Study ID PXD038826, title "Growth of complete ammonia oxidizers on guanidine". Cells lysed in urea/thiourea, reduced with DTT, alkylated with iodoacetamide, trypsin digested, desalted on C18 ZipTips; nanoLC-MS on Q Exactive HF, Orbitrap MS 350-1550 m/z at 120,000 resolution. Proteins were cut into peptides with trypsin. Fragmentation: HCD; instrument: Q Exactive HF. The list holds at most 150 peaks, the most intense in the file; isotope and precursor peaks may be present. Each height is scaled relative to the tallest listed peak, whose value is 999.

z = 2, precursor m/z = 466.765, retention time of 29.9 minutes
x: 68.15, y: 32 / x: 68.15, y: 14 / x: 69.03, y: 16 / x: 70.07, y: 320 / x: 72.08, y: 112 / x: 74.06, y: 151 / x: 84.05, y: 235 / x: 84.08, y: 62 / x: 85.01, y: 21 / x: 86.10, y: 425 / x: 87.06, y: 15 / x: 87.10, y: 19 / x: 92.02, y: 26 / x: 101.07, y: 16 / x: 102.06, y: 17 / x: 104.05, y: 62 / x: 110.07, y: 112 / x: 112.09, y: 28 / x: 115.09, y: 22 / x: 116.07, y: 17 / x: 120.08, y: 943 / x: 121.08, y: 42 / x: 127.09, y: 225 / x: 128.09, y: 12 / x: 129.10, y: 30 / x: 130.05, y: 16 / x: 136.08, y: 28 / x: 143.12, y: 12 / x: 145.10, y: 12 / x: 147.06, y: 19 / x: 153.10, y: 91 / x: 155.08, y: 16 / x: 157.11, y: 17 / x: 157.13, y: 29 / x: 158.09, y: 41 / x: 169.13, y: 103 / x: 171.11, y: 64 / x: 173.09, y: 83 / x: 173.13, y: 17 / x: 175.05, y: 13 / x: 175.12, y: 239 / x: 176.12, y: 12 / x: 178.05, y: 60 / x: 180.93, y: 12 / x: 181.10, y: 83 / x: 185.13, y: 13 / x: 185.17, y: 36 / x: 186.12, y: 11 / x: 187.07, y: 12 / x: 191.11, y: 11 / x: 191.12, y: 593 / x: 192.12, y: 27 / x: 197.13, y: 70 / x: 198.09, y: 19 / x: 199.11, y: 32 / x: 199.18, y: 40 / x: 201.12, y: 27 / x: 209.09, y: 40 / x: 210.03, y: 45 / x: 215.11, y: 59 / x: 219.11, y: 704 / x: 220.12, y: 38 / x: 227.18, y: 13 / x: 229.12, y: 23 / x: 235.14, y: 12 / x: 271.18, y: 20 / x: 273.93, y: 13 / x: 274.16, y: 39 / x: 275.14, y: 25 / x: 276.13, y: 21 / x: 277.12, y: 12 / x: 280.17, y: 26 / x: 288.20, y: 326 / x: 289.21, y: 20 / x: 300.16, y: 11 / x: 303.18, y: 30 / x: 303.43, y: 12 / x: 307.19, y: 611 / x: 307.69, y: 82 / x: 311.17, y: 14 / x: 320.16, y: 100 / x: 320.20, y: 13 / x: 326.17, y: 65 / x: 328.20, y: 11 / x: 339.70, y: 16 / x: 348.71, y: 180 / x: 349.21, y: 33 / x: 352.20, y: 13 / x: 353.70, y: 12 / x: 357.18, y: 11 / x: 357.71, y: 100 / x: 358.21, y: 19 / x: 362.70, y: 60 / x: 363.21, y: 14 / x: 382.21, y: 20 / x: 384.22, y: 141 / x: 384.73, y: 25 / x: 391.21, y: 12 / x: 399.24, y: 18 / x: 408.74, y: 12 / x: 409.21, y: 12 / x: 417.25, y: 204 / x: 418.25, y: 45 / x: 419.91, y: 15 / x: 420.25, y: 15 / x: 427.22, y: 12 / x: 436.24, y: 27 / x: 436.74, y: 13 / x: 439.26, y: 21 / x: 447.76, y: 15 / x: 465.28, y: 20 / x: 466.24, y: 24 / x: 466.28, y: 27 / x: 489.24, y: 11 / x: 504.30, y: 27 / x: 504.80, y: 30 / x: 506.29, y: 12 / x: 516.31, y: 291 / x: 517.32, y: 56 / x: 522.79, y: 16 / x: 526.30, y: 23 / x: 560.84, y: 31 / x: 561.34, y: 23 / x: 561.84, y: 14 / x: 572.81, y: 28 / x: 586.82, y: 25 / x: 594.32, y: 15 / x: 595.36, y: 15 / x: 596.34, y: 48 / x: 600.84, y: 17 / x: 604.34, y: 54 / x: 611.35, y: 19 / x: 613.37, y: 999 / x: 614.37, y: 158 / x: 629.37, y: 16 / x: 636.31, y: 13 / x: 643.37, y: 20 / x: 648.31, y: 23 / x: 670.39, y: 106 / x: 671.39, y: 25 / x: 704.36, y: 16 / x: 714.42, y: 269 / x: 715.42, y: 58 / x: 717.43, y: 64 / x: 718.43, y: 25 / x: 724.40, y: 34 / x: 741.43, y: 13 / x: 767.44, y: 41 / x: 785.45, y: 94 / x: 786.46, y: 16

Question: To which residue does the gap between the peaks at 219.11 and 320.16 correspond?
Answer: The gap amounts to 101.05; the matching residue is threonine (T) at residue mass 101.05.

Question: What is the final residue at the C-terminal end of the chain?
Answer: R, that is, arginine.

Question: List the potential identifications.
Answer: FATPVELR (0.99)

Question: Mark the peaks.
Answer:
| m/z | ion |
|---|---|
| 70.07 | imm(P) |
| 72.08 | imm(V) |
| 74.06 | imm(T) |
| 84.05 | imm(E-H2O) |
| 86.10 | imm(L/I) |
| 87.10 | imm(L/I) iso1 |
| 102.06 | imm(E) |
| 112.09 | imm(R-NH3) |
| 120.08 | imm(F) |
| 121.08 | imm(F) iso1 |
| 145.10 | internal AT-CO |
| 155.08 | internal AT-H2O |
| 157.11 | y1-H2O |
| 158.09 | y1-NH3 |
| 169.13 | internal PV-CO |
| 171.11 | internal TP-CO |
| 173.09 | internal AT |
| 175.12 | y1 |
| 176.12 | y1 iso1 |
| 181.10 | internal TP-H2O |
| 191.12 | a2 |
| 192.12 | a2 iso1 |
| 197.13 | internal PV |
| 199.11 | internal TP |
| 201.12 | internal VE-CO |
| 219.11 | b2 |
| 220.12 | b2 iso1 |
| 229.12 | internal VE |
| 271.18 | y2-NH3 |
| 288.20 | y2 |
| 289.21 | y2 iso1 |
| 307.19 | y5^2 |
| 307.69 | y5^2 iso1 |
| 320.16 | b3 |
| 326.17 | internal PVE |
| 348.71 | y6-H2O^2 |
| 349.21 | y6-H2O^2 iso1 |
| 357.71 | y6^2 |
| 358.21 | y6^2 iso1 |
| 384.22 | y7-H2O^2 |
| 384.73 | y7-H2O^2 iso1 |
| 399.24 | y3-H2O |
| 417.25 | y3 |
| 427.22 | internal TPVE |
| 439.26 | internal PVEL |
| 516.31 | y4 |
| 517.32 | y4 iso1 |
| 595.36 | y5-H2O |
| 596.34 | y5-NH3 |
| 613.37 | y5 |
| 614.37 | y5 iso1 |
| 714.42 | y6 |
| 715.42 | y6 iso1 |
| 767.44 | y7-H2O |
| 785.45 | y7 |
| 786.46 | y7 iso1 |